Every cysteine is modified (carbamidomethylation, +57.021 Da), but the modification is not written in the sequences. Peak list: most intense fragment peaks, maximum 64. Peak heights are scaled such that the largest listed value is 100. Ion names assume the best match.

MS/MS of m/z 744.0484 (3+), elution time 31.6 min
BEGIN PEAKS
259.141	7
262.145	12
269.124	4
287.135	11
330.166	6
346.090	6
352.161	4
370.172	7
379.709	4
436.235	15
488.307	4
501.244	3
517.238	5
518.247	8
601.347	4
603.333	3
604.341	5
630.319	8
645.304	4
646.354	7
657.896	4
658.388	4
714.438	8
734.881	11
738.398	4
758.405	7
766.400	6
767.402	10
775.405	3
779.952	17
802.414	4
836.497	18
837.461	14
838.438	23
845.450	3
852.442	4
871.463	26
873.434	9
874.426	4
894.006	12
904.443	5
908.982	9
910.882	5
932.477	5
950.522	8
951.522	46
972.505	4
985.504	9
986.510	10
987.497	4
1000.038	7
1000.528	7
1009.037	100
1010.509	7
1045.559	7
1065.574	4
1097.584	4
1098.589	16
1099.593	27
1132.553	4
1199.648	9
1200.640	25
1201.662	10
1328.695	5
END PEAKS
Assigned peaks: y6 at 646.354, y8 +PQ at 871.463, y8++ at 436.235, y9 +N at 985.504, y10 +L at 1098.589, b7 at 775.405, b8 +E at 904.443, b10 +VE at 1132.553, y2-NH3 at 287.135, y9 iso1 at 986.510
Leading candidate: QFLSGELEVELNPQGTLAER
Chance of being right: 0.90
Cleavages seen: 6 of 19
Apparently also in the isolation window: TGGATFLAYDLIDK [z=2] - y4 at 488.307, y5 at 603.333, y6 at 766.400, y8 at 950.522, y9 at 1097.584

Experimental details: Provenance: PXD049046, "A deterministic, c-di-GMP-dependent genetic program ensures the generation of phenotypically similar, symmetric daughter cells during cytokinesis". The biological source of the sample is Myxococcus xanthus. Peptides were produced with trypsin as the protease. The mass spectrometer used was Orbitrap Exploris 480, with HCD as the fragmentation method.